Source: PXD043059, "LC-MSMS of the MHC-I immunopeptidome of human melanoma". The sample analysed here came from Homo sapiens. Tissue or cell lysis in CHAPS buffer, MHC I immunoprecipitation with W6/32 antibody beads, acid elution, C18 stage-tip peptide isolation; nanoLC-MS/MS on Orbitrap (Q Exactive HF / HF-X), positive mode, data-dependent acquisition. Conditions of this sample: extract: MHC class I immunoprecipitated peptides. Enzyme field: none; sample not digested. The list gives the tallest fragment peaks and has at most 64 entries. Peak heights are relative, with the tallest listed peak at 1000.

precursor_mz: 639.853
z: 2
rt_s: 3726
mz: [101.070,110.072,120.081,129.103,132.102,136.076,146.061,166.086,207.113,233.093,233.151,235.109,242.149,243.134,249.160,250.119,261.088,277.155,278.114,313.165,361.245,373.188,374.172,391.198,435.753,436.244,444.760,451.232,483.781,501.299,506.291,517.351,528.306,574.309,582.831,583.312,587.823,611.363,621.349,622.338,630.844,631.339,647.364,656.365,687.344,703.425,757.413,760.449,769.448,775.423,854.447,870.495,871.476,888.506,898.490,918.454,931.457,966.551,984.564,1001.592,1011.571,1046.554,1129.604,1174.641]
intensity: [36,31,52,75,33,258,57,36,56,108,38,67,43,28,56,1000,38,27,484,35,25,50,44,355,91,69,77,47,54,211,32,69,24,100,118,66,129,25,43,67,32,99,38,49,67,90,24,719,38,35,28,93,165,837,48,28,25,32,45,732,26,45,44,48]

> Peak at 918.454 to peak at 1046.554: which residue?
For a gap of 128.100, the match is lysine (K), with residue mass 128.095.

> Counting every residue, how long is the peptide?
10 residues.

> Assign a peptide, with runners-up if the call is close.
NYLQGWRKTL
Est. probability: 99%

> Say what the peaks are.
101.070: imm(Q); 132.102: y1; 136.076: imm(Y); 233.151: y2; 242.149: int(LQ); 249.160: int(YL-CO); 250.119: a2; 261.088: b2-NH3; 277.155: int(YL); 278.114: b2; 361.245: y3; 373.188: b3-H2O; 374.172: b3-NH3; 391.198: b3; 435.753: y7-H2O++; 436.244: y7-NH3++; 444.760: y7++; 501.299: y8++; 517.351: y4; 528.306: int(GWRK); 574.309: b9++; 582.831: y9++; 630.844: prec-H2O++; 631.339: prec-NH3++; 703.425: y5; 760.449: y6; 870.495: y7-H2O; 871.476: y7-NH3; 888.506: y7; 918.454: b7; 984.564: y8-NH3; 1001.592: y8; 1046.554: b8

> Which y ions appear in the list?
y1, y2, y3, y4, y5, y6, y7, y8 and y9.

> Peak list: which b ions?
b2, b3, b7, b8 and b9.